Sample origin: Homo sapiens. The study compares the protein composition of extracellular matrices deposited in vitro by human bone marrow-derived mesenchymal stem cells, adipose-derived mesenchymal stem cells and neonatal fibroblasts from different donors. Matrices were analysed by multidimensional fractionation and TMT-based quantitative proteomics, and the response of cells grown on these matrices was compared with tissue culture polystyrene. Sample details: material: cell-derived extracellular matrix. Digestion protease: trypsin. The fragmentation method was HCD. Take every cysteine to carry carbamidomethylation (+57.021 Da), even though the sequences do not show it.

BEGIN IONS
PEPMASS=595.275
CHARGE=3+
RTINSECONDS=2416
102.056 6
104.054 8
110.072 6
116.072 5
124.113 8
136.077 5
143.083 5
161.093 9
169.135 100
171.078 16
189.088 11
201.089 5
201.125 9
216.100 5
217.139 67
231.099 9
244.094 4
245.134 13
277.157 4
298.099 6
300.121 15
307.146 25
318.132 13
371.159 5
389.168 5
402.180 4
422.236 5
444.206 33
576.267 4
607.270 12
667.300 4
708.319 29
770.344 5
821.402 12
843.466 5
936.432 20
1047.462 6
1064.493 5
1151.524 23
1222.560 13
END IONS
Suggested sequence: LMSTEASQN(+0.98)ITYHCK
Confidence in the match: secure
PTMs: deamidation on N9 | Chemical formula: C74H118N20O27S2 | Matched intensity: 73% | Bond coverage: 10 of 14 | From protein: Collagen alpha-1(I) chain (COL1A1, P02452) | Protein's organism: Homo sapiens | Order not fixed by the main ion series: L1-M2, S3-E5, C14-K15
Annotated peaks: 102.056: imm. E, 104.054: imm. M, 110.072: imm. H, 136.077: imm. Y, 161.093: int(ST-CO), 171.078: int(ST-H2O), 189.088: int(ST), 201.089: int(EA), 216.100: int(SQ), 217.139: a2, 231.099: int(TE), 244.094: int(QN(+0.98)), 245.134: b2, 298.099: int(HC), 300.121: int(STE-H2O), 307.146: y2, 318.132: int(STE), 389.168: int(STEA), 402.180: int(TYH), 444.206: y3, 576.267: y9^2, 607.270: y4, 667.300: y11-H2O^2, 708.319: y5, 770.344: y13^2, 821.402: y6, 936.432: y7, 1047.462: y8-NH3, 1064.493: y8, 1151.524: y9, 1222.560: y10